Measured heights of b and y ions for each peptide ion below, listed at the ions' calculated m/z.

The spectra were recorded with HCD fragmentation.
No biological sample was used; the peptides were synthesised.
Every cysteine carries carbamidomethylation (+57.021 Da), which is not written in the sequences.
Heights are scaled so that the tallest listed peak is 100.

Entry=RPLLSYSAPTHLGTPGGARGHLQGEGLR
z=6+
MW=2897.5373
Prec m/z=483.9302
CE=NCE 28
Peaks
* 175.1190 -> 10 y1;
* 254.1611 -> 22 b2;
* 284.1843 -> 4 b5^2+;
* 330.1772 -> 2 y6^2+;
* 345.2245 -> 9 y3;
* 367.2452 -> 100 b3;
* 386.7192 -> 4 y7^2+;
* 409.2320 -> 3 b7^2+;
* 455.2487 -> 2 y8^2+;
* 468.9200 -> 63 y14^3+;
* 474.2671 -> 4 y4;
* 480.3293 -> 53 b4;
* 483.7594 -> 18 y9^2+;
* 493.2769 -> 10 b9^2+;
* 502.6026 -> 3 y15^3+;
* 521.6097 -> 6 y16^3+;
* 531.2885 -> 37 y5;
* 531.2912 -> 37 b15^3+;
* 543.8007 -> 6 b10^2+;
* 559.3044 -> 7 y17^3+;
* 567.3613 -> 50 b5;
* 597.3286 -> 3 y11^2+;
* 604.9907 -> 33 y18^3+;
* 625.8392 -> 5 y12^2+;
* 638.6733 -> 10 y19^3+;
* 654.3500 -> 19 y13^2+;
* 659.3471 -> 15 y6;
* 671.0242 -> 50 y20^3+;
* 694.7032 -> 13 y21^3+;
* 702.8763 -> 64 y14^2+;
* 723.7139 -> 28 y22^3+;
* 730.4246 -> 10 b6;
* 753.4002 -> 8 y15^2+;
* 772.4312 -> 3 y7;
* 781.9109 -> 67 y16^2+;
* 817.4567 -> 3 b7;
* 838.4530 -> 32 y17^2+;
* 906.9824 -> 7 y18^2+;
* 957.5063 -> 5 y19^2+;
* 1006.0327 -> 4 y20^2+

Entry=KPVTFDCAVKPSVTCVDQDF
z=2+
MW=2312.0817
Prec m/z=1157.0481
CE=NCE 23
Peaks
* 226.1550 -> 8 b2;
* 325.2234 -> 10 b3;
* 426.2711 -> 4 b4;
* 573.3395 -> 9 b5;
* 688.3665 -> 28 b6;
* 845.9182 -> 4 b15^2+;
* 884.3455 -> 9 y7;
* 895.4524 -> 34 b16^2+;
* 919.4342 -> 7 b8;
* 952.9659 -> 62 b17^2+;
* 1016.9952 -> 26 b18^2+;
* 1018.5026 -> 40 b9;
* 1044.4742 -> 5 y18^2+;
* 1074.5087 -> 100 b19^2+;
* 1093.0006 -> 16 y19^2+;
* 1146.5975 -> 47 b10;
* 1167.4987 -> 47 y10;
* 1429.7509 -> 8 b13

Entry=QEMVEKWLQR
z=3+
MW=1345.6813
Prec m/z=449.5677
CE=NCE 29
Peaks
* 175.1190 -> 18 y1;
* 258.1085 -> 3 b2;
* 301.6741 -> 5 y4^2+;
* 303.1775 -> 33 y2;
* 365.7216 -> 25 y5^2+;
* 389.1489 -> 2 b3;
* 416.2616 -> 69 y3;
* 430.2429 -> 25 y6^2+;
* 479.7771 -> 38 y7^2+;
* 545.2973 -> 34 y8^2+;
* 602.3409 -> 100 y4;
* 609.8186 -> 5 y9^2+;
* 730.4359 -> 25 y5;
* 859.4785 -> 25 y6;
* 958.5469 -> 7 y7

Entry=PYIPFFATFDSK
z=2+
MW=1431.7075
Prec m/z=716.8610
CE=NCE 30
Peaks
* 147.1128 -> 2 y1;
* 234.1448 -> 5 y2;
* 261.1234 -> 100 b2;
* 349.1718 -> 2 y3;
* 374.2074 -> 22 b3;
* 471.2602 -> 1 b4;
* 496.2402 -> 4 y4;
* 530.2609 -> 8 y9^2+;
* 586.8030 -> 3 y10^2+;
* 597.2878 -> 5 y5;
* 668.3250 -> 5 y6;
* 668.3346 -> 5 y11^2+;
* 765.3970 -> 1 b6;
* 815.3934 -> 6 y7;
* 962.4618 -> 5 y8;
* 1059.5145 -> 83 y9;
* 1172.5986 -> 9 y10;
* 1335.6620 -> 2 y11

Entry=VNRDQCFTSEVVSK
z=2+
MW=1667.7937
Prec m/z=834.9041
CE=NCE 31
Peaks
* 147.1128 -> 28 y1;
* 214.1186 -> 2 b2;
* 234.1448 -> 100 y2;
* 333.2133 -> 51 y3;
* 370.2197 -> 5 b3;
* 432.2816 -> 22 y4;
* 460.7058 -> 4 b7^2+;
* 485.2467 -> 13 b4;
* 511.2296 -> 10 b8^2+;
* 554.7457 -> 7 b9^2+;
* 561.3243 -> 4 y5;
* 613.3052 -> 5 b5;
* 619.2670 -> 33 b10^2+;
* 648.3563 -> 6 y6;
* 668.8011 -> 11 b11^2+;
* 749.4039 -> 5 y7;
* 761.8514 -> 4 b13^2+;
* 773.3359 -> 9 b6;
* 920.4043 -> 15 b7;
* 1021.4520 -> 12 b8;
* 1056.5031 -> 3 y9;
* 1108.4840 -> 9 b9;
* 1184.5616 -> 2 y10;
* 1237.5266 -> 68 b10;
* 1299.5885 -> 3 y11;
* 1336.5950 -> 45 b11;
* 1435.6635 -> 37 b12;
* 1522.6954 -> 13 b13

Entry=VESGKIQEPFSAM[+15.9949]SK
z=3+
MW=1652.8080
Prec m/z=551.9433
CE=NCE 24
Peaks
* 147.1128 -> 1 y1;
* 229.1183 -> 32 b2;
* 234.1448 -> 1 y2;
* 270.1283 -> 1 y5^2+;
* 316.1503 -> 1 b3;
* 343.6625 -> 1 y6^2+;
* 371.7083 -> 1 b7^2+;
* 373.1718 -> 1 b4;
* 381.1802 -> 1 y3;
* 392.1889 -> 18 y7^2+;
* 436.2296 -> 3 b8^2+;
* 452.2173 -> 2 y4;
* 456.7102 -> 1 y8^2+;
* 484.7560 -> 1 b9^2+;
* 501.2667 -> 1 b5;
* 520.7395 -> 1 y9^2+;
* 539.2494 -> 7 y5;
* 558.2902 -> 1 b10^2+;
* 577.2816 -> 1 y10^2+;
* 601.8062 -> 1 b11^2+;
* 614.3508 -> 1 b6;
* 641.3290 -> 2 y11^2+;
* 669.8397 -> 6 y12^2+;
* 686.3178 -> 4 y6;
* 713.3558 -> 100 y13^2+;
* 742.4094 -> 1 b7;
* 777.8771 -> 27 y14^2+;
* 783.3705 -> 15 y7;
* 871.4520 -> 5 b8;
* 912.4131 -> 2 y8;
* 1040.4717 -> 2 y9;
* 1153.5558 -> 2 y10

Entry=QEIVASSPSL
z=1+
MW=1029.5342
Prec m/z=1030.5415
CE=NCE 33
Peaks
* 132.1019 -> 1 y1;
* 219.1339 -> 10 y2;
* 258.1085 -> 91 b2;
* 316.1867 -> 81 y3;
* 371.1925 -> 100 b3;
* 403.2187 -> 21 y4;
* 470.2609 -> 26 b4;
* 490.2508 -> 1 y5;
* 541.2980 -> 13 b5;
* 561.2878 -> 2 y6;
* 628.3301 -> 5 b6;
* 660.3563 -> 3 y7;
* 715.3621 -> 3 b7

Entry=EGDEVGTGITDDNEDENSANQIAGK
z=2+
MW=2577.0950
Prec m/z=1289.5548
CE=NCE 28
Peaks
* 147.1128 -> 8 y1;
* 187.0713 -> 2 b2;
* 204.1343 -> 50 y2;
* 275.1714 -> 100 y3;
* 302.0983 -> 12 b3;
* 388.2554 -> 39 y4;
* 431.1409 -> 29 b4;
* 516.3140 -> 19 y5;
* 530.2093 -> 27 b5;
* 587.2308 -> 8 b6;
* 630.3569 -> 31 y6;
* 688.2784 -> 14 b7;
* 701.3940 -> 17 y7;
* 745.2999 -> 11 b8;
* 788.4261 -> 22 y8;
* 810.3426 -> 1 y15^2+;
* 858.3840 -> 17 b9;
* 860.8665 -> 2 y16^2+;
* 902.4690 -> 18 y9;
* 917.4085 -> 1 y17^2+;
* 945.9193 -> 1 y18^2+;
* 959.4316 -> 5 b10;
* 996.4431 -> 2 y19^2+;
* 1024.9537 -> 16 y20^2+;
* 1031.5116 -> 13 y10;
* 1074.4880 -> 12 y21^2+;
* 1139.0093 -> 1 y22^2+;
* 1146.5386 -> 16 y11;
* 1189.4855 -> 3 b12;
* 1196.5228 -> 1 y23^2+;
* 1275.5812 -> 8 y12;
* 1303.5284 -> 1 b13;
* 1389.6240 -> 11 y13;
* 1432.5710 -> 2 b14;
* 1504.6510 -> 11 y14;
* 1547.5980 -> 1 b15;
* 1619.6780 -> 12 y15;
* 1676.6406 -> 1 b16;
* 1720.7256 -> 26 y16;
* 1833.8097 -> 3 y17;
* 1890.8312 -> 9 y18;
* 1991.8789 -> 2 y19